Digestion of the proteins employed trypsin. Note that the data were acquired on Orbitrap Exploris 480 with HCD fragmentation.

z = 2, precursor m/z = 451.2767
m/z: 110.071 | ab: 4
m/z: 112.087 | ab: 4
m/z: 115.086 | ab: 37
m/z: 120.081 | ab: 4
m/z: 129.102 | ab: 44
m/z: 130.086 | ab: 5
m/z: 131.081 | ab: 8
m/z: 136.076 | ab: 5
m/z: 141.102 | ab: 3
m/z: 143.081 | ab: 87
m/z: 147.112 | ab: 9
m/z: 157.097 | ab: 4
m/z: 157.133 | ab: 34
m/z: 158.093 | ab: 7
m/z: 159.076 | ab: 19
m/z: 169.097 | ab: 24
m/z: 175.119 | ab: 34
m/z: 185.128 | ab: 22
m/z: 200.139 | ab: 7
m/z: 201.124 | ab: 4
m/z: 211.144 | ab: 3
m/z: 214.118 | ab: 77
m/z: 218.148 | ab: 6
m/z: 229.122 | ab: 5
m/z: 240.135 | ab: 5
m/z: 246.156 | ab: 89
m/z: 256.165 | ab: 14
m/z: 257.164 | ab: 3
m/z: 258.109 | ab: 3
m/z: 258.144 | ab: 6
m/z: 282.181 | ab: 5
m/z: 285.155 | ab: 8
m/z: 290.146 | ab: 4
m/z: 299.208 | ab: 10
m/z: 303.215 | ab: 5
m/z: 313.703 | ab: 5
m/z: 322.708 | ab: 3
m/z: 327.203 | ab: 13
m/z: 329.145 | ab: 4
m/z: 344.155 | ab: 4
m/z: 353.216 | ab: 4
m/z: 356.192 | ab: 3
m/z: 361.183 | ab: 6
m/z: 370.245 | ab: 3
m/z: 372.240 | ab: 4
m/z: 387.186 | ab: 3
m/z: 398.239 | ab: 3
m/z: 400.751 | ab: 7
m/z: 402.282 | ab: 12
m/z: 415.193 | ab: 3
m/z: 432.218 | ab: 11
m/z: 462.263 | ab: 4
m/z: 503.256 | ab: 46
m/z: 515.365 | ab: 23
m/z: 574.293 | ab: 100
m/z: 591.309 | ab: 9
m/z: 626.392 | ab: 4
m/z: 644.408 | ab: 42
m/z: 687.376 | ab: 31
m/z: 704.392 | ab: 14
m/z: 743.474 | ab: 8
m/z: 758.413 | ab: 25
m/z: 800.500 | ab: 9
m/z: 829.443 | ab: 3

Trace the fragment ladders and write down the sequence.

Precursor m/z = 451.2767, charge = 2+, neutral mass = 900.539 Da.

The y ladder begins at 19.018 (water plus a proton) and is read from the C-terminus:
y1 175.119: +156.101 = R
y2 303.215: +128.096 = K
y3 402.282: +99.067 = V
y4 515.365: +113.083 = L/I
y5 644.408: +129.043 = E
y6 743.474: +99.066 = V
y7 800.500: +57.026 = G
Step from the final y ion to the whole peptide (MH+): 101.05 = T

Reading the b ions from the N-terminus, with a proton (1.007) as the start:
b2 159.076: +158.069 = possibly A + S, or G + T
b3 258.144: +99.068 = V
b4 387.186: +129.042 = E

The matched sequence, TGVEIVKR, has a theoretical mass of 900.539 Da. Note that the steps do not separate L from I.

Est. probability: 99%
Labelled peaks:
m/z 112.087: imm R-NH3
m/z 131.081: a2
m/z 158.093: y1-NH3
m/z 159.076: b2
m/z 175.119: y1
m/z 240.135: b3-H2O
m/z 258.144: b3
m/z 303.215: y2
m/z 313.703: y5-H2O++
m/z 322.708: y5++
m/z 372.240: y6++
m/z 387.186: b4
m/z 400.751: y7++
m/z 402.282: y3
m/z 515.365: y4
m/z 626.392: y5-H2O
m/z 644.408: y5
m/z 743.474: y6
m/z 800.500: y7